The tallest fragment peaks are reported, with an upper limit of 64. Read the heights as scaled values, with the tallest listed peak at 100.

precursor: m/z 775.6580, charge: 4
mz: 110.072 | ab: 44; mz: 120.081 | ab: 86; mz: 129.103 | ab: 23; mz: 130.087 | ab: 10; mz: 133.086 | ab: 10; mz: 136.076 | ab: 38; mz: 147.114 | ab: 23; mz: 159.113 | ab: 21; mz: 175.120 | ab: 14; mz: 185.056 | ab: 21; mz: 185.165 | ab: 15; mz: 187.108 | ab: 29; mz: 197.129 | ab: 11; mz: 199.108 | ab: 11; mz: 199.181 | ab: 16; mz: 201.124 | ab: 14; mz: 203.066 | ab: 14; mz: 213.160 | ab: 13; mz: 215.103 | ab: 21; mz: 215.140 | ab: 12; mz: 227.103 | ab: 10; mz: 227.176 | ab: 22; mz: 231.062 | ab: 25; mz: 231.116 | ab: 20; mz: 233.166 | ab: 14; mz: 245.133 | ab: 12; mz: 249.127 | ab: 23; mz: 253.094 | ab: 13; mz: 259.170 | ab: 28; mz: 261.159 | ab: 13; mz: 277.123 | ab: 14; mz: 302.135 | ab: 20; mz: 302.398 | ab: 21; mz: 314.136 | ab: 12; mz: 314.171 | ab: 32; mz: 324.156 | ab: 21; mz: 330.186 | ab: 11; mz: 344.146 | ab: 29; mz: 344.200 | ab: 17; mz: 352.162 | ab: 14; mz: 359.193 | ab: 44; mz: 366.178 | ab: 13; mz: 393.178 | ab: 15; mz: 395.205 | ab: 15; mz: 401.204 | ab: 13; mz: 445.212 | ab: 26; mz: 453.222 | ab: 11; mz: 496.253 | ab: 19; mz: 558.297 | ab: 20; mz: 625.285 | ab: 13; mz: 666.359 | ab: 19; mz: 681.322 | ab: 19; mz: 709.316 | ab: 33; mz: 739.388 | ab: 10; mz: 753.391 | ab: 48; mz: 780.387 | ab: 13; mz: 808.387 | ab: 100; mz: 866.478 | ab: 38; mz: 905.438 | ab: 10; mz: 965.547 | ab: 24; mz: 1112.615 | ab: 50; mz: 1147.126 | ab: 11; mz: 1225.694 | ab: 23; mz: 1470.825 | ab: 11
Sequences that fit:
#1 DDLLDHVPPESVDVVMLIFVLSAVHPDK, 99%
PTMs: none; Monoisotopic mass: 3098.5998 Da; Precursor error: +1.0 ppm; Backbone bonds with an ion: 14 of 27; Species: Homo sapiens; Order not fixed by the main ion series: L4-H6, P9-L17, A23-V24, P26-D27
What each peak is: 808.387: b7; 120.081: immonium F; 1112.615: y10; 753.391: y7; 359.193: y3; 110.072: immonium H; 866.478: y8; 709.316: b6; 314.171: internal-VDV; 344.146: b3; 187.108: internal-SV; 445.212: internal-DVVM; 231.062: b2; 965.547: y9; 1225.694: y11; 129.103: y1-H2O; 147.114: y1; 227.176: internal-LL; 159.113: internal-SV-CO; 215.103: internal-VD; 324.156: internal-PPE; 302.135: internal-SVD; 231.116: internal-VM; 496.253: y4; 681.322: a6; 666.359: y6; 344.200: internal-VML; 199.181: internal-LL-CO; 395.205: internal-SAVH; 185.165: internal-VL-CO; 352.162: internal-DHV; 233.166: internal-IF-CO; 201.124: internal-LS; 203.066: a2; 261.159: internal-IF; 625.285: internal-PPESVD; 253.094: internal-DH; 366.178: internal-LDH; 780.387: a7; 401.204: internal-SVDV; 213.160: internal-VL; 245.133: internal-ML; 314.136: internal-PES; 197.129: internal-VP; 453.222: b8 2+; 330.186: internal-VVM; 199.108: internal-PE-CO; 130.087: y1-NH3; 227.103: internal-PE; 905.438: b8

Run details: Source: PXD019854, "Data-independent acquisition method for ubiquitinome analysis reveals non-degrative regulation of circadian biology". The specimen is from Homo sapiens. Sample details: strain: U2OS; material: cells; treatment: MG132 (proteasome inhibitor); dose: 10 µM; time: 4 h; medium: DMEM with 10% fetal bovine serum; extract: diGly (K-ε-GG) antibody enrichment; fraction: pool P2. Protease: trypsin. The instrument was Q Exactive, and the fragmentation method was HCD.